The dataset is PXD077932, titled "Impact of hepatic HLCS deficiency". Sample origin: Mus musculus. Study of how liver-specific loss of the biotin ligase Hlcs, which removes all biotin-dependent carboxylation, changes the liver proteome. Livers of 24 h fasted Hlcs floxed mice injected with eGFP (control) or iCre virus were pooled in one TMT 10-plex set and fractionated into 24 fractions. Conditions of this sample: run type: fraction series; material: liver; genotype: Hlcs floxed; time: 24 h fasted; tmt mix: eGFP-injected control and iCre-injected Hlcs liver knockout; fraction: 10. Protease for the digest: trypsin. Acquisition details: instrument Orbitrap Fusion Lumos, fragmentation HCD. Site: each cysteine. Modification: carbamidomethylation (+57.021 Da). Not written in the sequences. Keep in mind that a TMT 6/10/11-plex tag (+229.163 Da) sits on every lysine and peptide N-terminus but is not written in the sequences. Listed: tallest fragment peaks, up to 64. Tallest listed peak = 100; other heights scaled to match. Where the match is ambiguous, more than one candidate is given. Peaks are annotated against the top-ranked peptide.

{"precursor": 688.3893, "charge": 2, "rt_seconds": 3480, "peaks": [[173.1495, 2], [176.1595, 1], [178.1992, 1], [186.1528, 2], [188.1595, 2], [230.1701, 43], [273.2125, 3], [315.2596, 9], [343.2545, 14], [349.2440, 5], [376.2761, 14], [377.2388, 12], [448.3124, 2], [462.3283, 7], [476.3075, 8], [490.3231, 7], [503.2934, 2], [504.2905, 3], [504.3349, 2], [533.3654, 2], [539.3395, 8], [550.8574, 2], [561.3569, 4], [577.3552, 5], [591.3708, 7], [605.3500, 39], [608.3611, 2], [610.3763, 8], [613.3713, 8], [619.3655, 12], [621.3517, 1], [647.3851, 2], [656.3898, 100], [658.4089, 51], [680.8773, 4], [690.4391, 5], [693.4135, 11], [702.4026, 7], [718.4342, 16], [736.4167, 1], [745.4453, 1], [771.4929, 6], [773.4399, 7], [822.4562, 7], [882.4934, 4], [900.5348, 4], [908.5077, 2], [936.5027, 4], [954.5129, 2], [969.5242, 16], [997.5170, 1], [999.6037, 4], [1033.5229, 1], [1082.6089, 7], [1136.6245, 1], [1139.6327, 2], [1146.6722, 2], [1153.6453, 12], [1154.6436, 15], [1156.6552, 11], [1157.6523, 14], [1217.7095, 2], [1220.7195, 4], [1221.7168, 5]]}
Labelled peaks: 230.1701 intact tag, 315.2596 a1, 343.2545 b1, 376.2761 y1, 462.3283 a2, 490.3231 b2, 539.3395 y2, 591.3708 a3, 610.3763 y3, 619.3655 b3, 656.3898 prec-CH4SO++, 693.4135 y4-CH4SO, 702.4026 b4-CH4SO, 773.4399 b5-CH4SO, 822.4562 y5-CH4SO, 936.5027 b6-CH4SO, 969.5242 y6-CH4SO, 1033.5229 y6
Sequence: LFEM(ox)AYK (firm)
Modifications: oxidation on M4 | Elemental formula: C59[13C]8H104N10[15N]2O16S | Precursor error: +1.3 ppm | Intensity explained: 49% | Bonds covered: 6 of 6 | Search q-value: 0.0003 | Precursor neutral mass: 1374.764 Da | Residues the ladder does not order: none